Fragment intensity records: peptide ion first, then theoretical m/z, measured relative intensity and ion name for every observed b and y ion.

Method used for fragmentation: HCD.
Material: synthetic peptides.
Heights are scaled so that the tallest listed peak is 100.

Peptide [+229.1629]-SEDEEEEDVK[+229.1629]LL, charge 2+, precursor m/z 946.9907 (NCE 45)
132.1019 [2] <y1>; 317.2022 [33] <b1>
446.2448 [59] <b2>; 561.2718 [100] <b3>
602.4438 [13] <y3>; 690.3144 [30] <b4>
701.5123 [8] <y4>; 819.3569 [27] <b5>
948.3995 [16] <b6>; 1077.4421 [7] <b7>
1192.4691 [31] <b8>

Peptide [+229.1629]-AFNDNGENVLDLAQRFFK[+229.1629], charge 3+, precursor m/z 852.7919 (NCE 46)
301.2073 [100] <b1>; 376.2757 [46] <y1>
413.7605 [4] <y4++>; 448.2757 [37] <b2>
523.3442 [31] <y2>; 562.3187 [27] <b3>
569.8503 [25] <y7++>; 627.3638 [2] <y8++>
670.4125 [28] <y3>; 677.3456 [56] <b4>
791.3885 [14] <b5>; 848.4100 [18] <b6>
977.4526 [15] <b7>; 1025.6094 [3] <y6>
1091.4955 [18] <b8>; 1138.6935 [9] <y7>
1190.5640 [2] <b9>; 1253.7203 [3] <y8>
1366.8044 [2] <y9>; 1418.6749 [2] <b11>

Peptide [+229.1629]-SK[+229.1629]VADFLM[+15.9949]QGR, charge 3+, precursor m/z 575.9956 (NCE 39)
175.1190 [15] <y1>; 232.1404 [3] <y2>
317.2022 [3] <b1>; 337.7337 [9] <b2++>
360.1990 [5] <y3>; 387.2679 [12] <b3++>
422.7865 [10] <b4++>; 480.2999 [100] <b5++>
553.8342 [49] <b6++>; 610.3762 [33] <b7++>
683.8939 [4] <b8++>; 705.3923 [1] <y10++>
767.3868 [5] <y6>; 776.4339 [3] <b10++>
959.5926 [2] <b5>; 1106.6610 [1] <b6>

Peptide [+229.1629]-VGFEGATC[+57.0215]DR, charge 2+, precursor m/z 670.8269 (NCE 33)
175.1190 [100] <y1>; 290.1459 [6] <y2>
329.2386 [55] <b1>; 386.2601 [15] <b2>
450.1765 [4] <y3>; 533.3285 [14] <b3>
551.2242 [4] <y4>; 622.2614 [3] <y5>
679.2828 [40] <y6>; 719.3926 [13] <b5>
790.4297 [20] <b6>; 808.3254 [8] <y7>
891.4774 [14] <b7>; 955.3938 [6] <y8>
1012.4153 [40] <y9>; 1051.5081 [4] <b8>
1166.5349 [33] <b9>

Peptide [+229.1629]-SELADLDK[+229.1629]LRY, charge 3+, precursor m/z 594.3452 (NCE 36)
182.0812 [3] <y1>; 317.2022 [6] <b1>
338.1823 [3] <y2>; 404.7657 [43] <y4++>
446.2448 [22] <b2>; 451.2664 [3] <y3>
462.2792 [3] <y5++>; 518.8213 [81] <y6++>
559.3289 [20] <b3>; 576.3347 [3] <y7++>
611.8533 [3] <y8++>; 630.3660 [16] <b4>
665.8846 [25] <b8++>; 668.3953 [9] <y9++>
722.4266 [14] <b9++>; 732.9166 [13] <y10++>
745.3929 [100] <b5>; 808.5242 [4] <y4>
858.4770 [5] <b6>; 923.5512 [3] <y5>
973.5040 [26] <b7>; 1036.6353 [2] <y6>
1151.6622 [3] <y7>; 1222.6993 [3] <y8>

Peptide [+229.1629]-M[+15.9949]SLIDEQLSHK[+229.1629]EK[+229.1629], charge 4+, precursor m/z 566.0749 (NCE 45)
333.8832 [13] <y4+++>; 362.8939 [3] <y5+++>
376.2757 [49] <y1>; 377.2056 [31] <b1>
431.7917 [62] <y3++>; 464.2376 [100] <b2>
500.3212 [50] <y4++>; 505.3183 [58] <y2>
543.8372 [87] <y5++>; 577.3217 [79] <b3>
600.3793 [37] <y6++>; 664.4086 [6] <y7++>
690.4058 [21] <b4>; 700.3581 [27] <b10++>
728.9298 [6] <y8++>; 786.4433 [7] <y9++>
805.4327 [34] <b5>; 862.5762 [10] <y3>
934.4753 [12] <b6>; 1062.5339 [4] <b7>
1086.6671 [4] <y5>

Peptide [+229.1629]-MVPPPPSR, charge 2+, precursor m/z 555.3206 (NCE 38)
175.1190 [27] <y1>; 262.1510 [1] <y2>
277.1583 [2] <y5++>; 325.6847 [4] <y6++>
359.2037 [3] <y3>; 361.2107 [83] <b1>
456.2565 [11] <y4>; 460.2791 [100] <b2>
553.3093 [16] <y5>; 557.3318 [9] <b3>
650.3621 [90] <y6>; 654.3846 [1] <b4>
749.4304 [19] <y7>

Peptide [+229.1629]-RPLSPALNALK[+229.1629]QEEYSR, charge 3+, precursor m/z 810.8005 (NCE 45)
175.1190 [100] <y1>; 262.1510 [19] <y2>
342.2237 [8] <b4++>; 386.2713 [87] <b1>
390.7501 [9] <b5++>; 425.2143 [52] <y3>
426.2687 [30] <b6++>; 482.8107 [22] <b7++>
483.3241 [12] <b2>; 539.8322 [60] <b8++>
554.2569 [37] <y4>; 575.3507 [22] <b9++>
584.8116 [5] <y7++>; 596.4081 [6] <b3>
631.8928 [4] <b10++>; 676.8722 [4] <y9++>
683.2995 [18] <y5>; 683.4402 [8] <b4>
780.4929 [9] <b5>; 811.3581 [22] <y6>
851.5300 [23] <b6>; 874.4807 [11] <y13++>
964.6141 [12] <b7>; 1023.0651 [4] <y16++>
1078.6571 [18] <b8>; 1149.6942 [11] <b9>
1168.6160 [15] <y7>; 1262.7782 [13] <b10>
1281.7001 [8] <y8>; 1352.7372 [10] <y9>
1466.7800 [10] <y10>; 1747.9540 [6] <y13>

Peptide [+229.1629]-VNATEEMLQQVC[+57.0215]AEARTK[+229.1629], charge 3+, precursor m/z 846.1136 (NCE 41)
329.2386 [45] <b1>; 352.7345 [17] <y4++>
376.2757 [38] <y1>; 417.2558 [4] <y5++>
443.2816 [39] <b2>; 452.7743 [7] <y6++>
477.3234 [27] <y2>; 514.3187 [25] <b3>
532.7896 [5] <y7++>; 582.3239 [8] <y8++>
615.3663 [30] <b4>; 646.3531 [10] <y9++>
704.4617 [30] <y4>; 710.3824 [11] <y10++>
744.4089 [43] <b5>; 766.9244 [7] <y11++>
832.4447 [5] <y12++>; 833.5042 [10] <y5>
873.4515 [100] <b6>; 896.9660 [5] <y13++>
904.5413 [12] <y6>; 1004.4920 [51] <b7>
1064.5720 [27] <y7>; 1104.5511 [6] <y17++>
1117.5760 [21] <b8>; 1163.6404 [20] <y8>
1245.6346 [10] <b9>; 1291.6990 [16] <y9>
1419.7576 [12] <y10>